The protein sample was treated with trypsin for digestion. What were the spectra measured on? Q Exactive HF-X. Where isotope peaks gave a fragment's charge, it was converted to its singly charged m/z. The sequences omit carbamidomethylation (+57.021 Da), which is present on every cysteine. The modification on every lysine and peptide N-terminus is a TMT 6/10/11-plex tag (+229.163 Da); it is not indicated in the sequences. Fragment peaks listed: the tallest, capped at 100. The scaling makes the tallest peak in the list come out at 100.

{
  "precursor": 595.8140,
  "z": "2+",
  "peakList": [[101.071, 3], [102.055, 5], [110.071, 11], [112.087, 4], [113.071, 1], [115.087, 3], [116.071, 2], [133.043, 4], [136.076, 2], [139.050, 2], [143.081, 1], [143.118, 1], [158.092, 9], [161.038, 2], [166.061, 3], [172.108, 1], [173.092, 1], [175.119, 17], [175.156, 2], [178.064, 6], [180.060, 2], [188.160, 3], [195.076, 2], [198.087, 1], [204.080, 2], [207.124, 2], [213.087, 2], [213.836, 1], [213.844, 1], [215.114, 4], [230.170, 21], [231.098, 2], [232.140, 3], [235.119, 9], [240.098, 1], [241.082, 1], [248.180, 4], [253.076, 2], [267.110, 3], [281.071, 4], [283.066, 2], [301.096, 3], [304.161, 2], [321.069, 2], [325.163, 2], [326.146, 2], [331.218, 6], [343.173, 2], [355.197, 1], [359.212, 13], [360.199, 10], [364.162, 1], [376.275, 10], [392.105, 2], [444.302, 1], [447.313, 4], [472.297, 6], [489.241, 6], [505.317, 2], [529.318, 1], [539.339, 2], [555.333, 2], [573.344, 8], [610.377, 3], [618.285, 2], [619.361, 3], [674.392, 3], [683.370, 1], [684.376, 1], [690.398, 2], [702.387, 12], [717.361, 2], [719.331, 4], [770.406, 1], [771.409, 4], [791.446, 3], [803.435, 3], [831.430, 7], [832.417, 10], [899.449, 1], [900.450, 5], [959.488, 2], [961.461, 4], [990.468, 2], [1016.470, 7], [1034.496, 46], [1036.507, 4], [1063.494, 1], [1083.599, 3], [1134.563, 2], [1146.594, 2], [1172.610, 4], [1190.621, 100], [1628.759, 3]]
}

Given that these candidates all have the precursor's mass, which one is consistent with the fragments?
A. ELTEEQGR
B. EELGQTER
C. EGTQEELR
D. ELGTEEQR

The answer is A. b and y ion matches: 13 for A, 4 for B, 3 for C and 6 for D.

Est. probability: 99%
Fragment annotation:
175.119	y1+
232.140	y2+
360.199	y3+
489.241	y4+
618.285	y5+
719.331	y6+
832.417	y7+
359.212	b1+
472.297	b2+
573.344	b3+
702.387	b4+
831.430	b5+
959.488	b6+
158.092	y1-NH3+
215.114	y2-NH3+
343.173	y3-NH3+
555.333	b3-H2O+
684.376	b4-H2O+
331.218	a1+
444.302	a2+
674.392	a4+
803.435	a5+
1190.621	precursor+
101.071	Imm-Q
102.055	Imm-E
112.087	Imm-R-NH3
230.170	whole tag